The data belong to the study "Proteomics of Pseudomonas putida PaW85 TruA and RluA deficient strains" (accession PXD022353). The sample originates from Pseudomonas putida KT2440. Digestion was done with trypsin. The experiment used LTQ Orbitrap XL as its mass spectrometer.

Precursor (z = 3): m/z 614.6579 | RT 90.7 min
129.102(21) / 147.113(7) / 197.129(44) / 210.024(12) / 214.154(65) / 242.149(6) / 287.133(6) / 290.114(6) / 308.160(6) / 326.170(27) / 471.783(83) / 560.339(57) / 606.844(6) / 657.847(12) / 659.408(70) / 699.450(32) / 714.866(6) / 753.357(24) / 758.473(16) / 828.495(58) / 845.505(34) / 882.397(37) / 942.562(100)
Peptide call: QITANAGDEPSVVADKVK
Certainty: secure, 99%
Also possible: none
PTMs: none
Monoisotopic mass: 1840.9531 Da
Mass error: -0.6 ppm
Bonds covered: 9 of 17
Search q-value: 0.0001
Protein: Chaperonin GroEL (groEL, Q88N55)
Residues: 453-470
Species: Pseudomonas putida
Precursor neutral mass: 1840.952 Da
Peak identities: 942.562 = y9+ | 471.783 = y9++ | 659.408 = y6+ | 214.154 = a2+ | 560.339 = y5+ | 882.397 = b9-H2O+ | 845.505 = y8+ | 326.170 = b3-NH3+ | 753.357 = b8-H2O+ | 129.102 = y1-H2O+ | 758.473 = y7+ | 657.847 = y13++ | 147.113 = y1+ | 714.866 = y14++ | 287.133 = internal TAN | 242.149 = b2+